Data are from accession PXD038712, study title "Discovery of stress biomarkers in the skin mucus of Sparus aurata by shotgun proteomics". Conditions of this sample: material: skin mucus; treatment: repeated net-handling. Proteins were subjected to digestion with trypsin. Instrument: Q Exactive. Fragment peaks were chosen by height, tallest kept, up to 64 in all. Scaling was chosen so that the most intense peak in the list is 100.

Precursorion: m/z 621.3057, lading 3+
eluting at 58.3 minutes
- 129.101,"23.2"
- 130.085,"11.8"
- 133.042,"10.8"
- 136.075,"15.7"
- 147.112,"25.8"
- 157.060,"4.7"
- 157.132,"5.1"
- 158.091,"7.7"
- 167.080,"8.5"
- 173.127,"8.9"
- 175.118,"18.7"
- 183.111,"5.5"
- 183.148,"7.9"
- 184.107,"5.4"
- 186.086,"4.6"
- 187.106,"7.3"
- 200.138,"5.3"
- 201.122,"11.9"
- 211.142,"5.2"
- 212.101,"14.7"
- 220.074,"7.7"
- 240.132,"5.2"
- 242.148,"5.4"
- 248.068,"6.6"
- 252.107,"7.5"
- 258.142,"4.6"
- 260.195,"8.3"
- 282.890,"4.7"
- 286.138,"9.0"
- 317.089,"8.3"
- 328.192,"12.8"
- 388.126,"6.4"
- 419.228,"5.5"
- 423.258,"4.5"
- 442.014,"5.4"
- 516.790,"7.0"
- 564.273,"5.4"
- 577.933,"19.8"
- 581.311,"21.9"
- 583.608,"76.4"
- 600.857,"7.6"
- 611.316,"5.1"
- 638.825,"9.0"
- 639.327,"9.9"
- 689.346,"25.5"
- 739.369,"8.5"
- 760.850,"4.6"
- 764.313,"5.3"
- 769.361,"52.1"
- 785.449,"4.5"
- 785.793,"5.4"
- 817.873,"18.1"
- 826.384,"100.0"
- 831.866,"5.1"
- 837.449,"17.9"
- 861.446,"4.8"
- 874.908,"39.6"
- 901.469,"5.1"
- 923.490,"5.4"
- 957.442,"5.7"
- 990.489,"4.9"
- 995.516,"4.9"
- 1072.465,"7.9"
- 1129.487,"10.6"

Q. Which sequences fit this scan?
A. IPNC[Carbamidomethyl]TDEALRETSISR, 99%

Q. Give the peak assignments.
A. 826.384 (y14(2+)), 583.608 (y15(3+)), 769.361 (y13(2+)), 874.908 (y15(2+)), 689.346 (y12(2+)), 581.311 (y10(2+)), 175.118 (y1), 817.873 (y14-NH3(2+)), 133.042 (Imm-C(cam)), 639.327 (y11(2+) M+1), 638.825 (y11(2+)), 183.148 (a2), 158.091 (y1-NH3), 516.790 (y9(2+)), 211.142 (b2), 760.850 (y13-NH3(2+))